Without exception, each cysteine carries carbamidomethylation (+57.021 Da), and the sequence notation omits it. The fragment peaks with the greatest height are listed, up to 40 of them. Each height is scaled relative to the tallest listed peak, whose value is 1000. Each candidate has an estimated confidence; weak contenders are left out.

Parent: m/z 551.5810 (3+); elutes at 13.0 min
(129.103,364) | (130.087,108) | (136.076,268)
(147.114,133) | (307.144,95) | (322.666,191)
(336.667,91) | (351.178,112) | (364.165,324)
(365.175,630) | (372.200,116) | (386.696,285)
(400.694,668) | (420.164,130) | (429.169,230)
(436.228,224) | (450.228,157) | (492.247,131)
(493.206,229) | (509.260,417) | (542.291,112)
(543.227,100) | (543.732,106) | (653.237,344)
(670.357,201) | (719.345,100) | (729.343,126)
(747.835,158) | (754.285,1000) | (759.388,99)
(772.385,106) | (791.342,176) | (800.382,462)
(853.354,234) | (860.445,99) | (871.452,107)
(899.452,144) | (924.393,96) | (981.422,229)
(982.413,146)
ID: ASGRHYGAVTCEGCK
Confidence: 0.99
PTMs: only the fixed ones; Chemical formula: C66H105N23O23S2; Bonds covered: 13 of 14; Measured neutral mass: 1651.721 Da; Stretches of unproven order: G3-R4
What each peak is: 129.103: y1-H2O, 130.087: y1-NH3, 136.076: imm(Y), 147.114: y1, 307.144: y2, 336.667: b6++, 364.165: y3, 365.175: b7++, 372.200: b4, 400.694: b8++, 450.228: b9++, 493.206: y4, 509.260: b5, 653.237: y5, 729.343: b7, 747.835: y13++, 754.285: y6, 772.385: a8, 791.342: y14++, 800.382: b8, 853.354: y7, 871.452: a9, 899.452: b9, 924.393: y8, 981.422: y9

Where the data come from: Source species: Homo sapiens. Conditions of this sample: strain: U2OS; treatment: hydroxyurea; time: 24 h; extract: His10-SUMO-2 conjugate purification (denaturing). Proteolysis: trypsin. The data were collected using HCD fragmentation.